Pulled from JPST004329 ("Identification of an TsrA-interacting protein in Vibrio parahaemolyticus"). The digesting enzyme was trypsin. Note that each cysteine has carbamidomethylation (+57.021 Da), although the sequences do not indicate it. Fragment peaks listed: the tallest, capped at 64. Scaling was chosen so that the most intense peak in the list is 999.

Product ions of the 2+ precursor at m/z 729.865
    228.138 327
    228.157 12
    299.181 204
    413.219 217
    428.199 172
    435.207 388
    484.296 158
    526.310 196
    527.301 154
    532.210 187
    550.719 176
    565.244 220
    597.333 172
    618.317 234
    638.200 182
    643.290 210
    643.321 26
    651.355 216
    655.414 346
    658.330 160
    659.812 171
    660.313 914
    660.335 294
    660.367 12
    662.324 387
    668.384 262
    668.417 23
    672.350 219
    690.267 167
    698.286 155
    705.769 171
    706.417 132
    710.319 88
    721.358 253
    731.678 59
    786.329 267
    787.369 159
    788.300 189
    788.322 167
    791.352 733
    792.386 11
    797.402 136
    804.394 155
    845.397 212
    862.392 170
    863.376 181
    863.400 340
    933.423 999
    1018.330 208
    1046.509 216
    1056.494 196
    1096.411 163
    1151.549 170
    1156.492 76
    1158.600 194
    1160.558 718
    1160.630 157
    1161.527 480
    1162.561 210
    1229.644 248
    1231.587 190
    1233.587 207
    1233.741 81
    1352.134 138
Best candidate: NLANIAAMPQAGCK [almost certain]
Modifications: only the fixed ones; Elemental formula: C60H103N19O19S2; Bond coverage: 8 of 13; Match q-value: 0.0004; Observed mass: 1457.715 Da
Assigned peaks:
    228.138 327 b2
    228.157 12 none
    299.181 204 none
    413.219 217 b4
    428.199 172 internal AMPQ
    435.207 388 y4
    484.296 158 none
    526.310 196 none
    527.301 154 none
    532.210 187 none
    550.719 176 none
    565.244 220 none
    597.333 172 b6
    618.317 234 none
    638.200 182 none
    643.290 210 y6-NH3
    643.321 26 none
    651.355 216 b7-NH3
    655.414 346 none
    658.330 160 none
    659.812 171 none
    660.313 914 y6
    660.335 294 none
    660.367 12 none
    662.324 387 none
    668.384 262 b7
    668.417 23 none
    672.350 219 none
    690.267 167 none
    698.286 155 none
    705.769 171 none
    706.417 132 none
    710.319 88 none
    721.358 253 p-NH3 2+
    731.678 59 none
    786.329 267 none
    787.369 159 none
    788.300 189 none
    788.322 167 none
    791.352 733 y7
    792.386 11 none
    797.402 136 none
    804.394 155 none
    845.397 212 none
    862.392 170 y8
    863.376 181 none
    863.400 340 none
    933.423 999 y9
    1018.330 208 none
    1046.509 216 y10
    1056.494 196 none
    1096.411 163 none
    1151.549 170 none
    1156.492 76 none
    1158.600 194 none
    1160.558 718 y11
    1160.630 157 none
    1161.527 480 none
    1162.561 210 none
    1229.644 248 none
    1231.587 190 y12
    1233.587 207 none
    1233.741 81 none
    1352.134 138 none